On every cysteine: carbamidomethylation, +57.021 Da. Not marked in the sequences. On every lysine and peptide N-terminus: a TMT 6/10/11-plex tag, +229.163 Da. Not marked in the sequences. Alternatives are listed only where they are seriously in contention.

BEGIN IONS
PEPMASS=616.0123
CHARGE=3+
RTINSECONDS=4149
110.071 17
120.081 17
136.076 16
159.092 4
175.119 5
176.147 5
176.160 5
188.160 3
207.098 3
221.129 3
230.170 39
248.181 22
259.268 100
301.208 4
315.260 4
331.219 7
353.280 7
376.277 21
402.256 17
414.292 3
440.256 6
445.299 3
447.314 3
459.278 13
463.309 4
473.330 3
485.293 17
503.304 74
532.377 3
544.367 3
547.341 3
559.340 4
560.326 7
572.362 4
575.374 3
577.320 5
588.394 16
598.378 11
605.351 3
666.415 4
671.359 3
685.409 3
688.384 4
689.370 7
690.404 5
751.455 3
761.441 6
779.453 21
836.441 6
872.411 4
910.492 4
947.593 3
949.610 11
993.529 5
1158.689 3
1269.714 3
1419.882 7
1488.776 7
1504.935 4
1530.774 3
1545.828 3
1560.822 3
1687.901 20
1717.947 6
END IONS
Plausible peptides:
1) AFELAFQYDRK, 90%
Calculated monoisotopic mass: 1845.0191 Da; Intensity explained: 19%; Observed mass: 1845.015 Da; Order not fixed by the main ion series: F2-E3, F6-D9
Peak assignments: immonium F 120.081, immonium Y 136.076, tag ion 230.170, b1+ 301.208, y1+ 376.277, y2+ 532.377, b3+ 577.320, b4+ 690.404, b5+ 761.441, y8+ 1269.714, y10+ 1545.828

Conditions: Sample source (organism): Bacillus subtilis PY79. Sample details: strain: PY79; material: mature spores; extract: high pH reversed-phase peptide fraction; fraction: 5. The proteins underwent trypsin digestion. The instrument in this experiment was Orbitrap Fusion.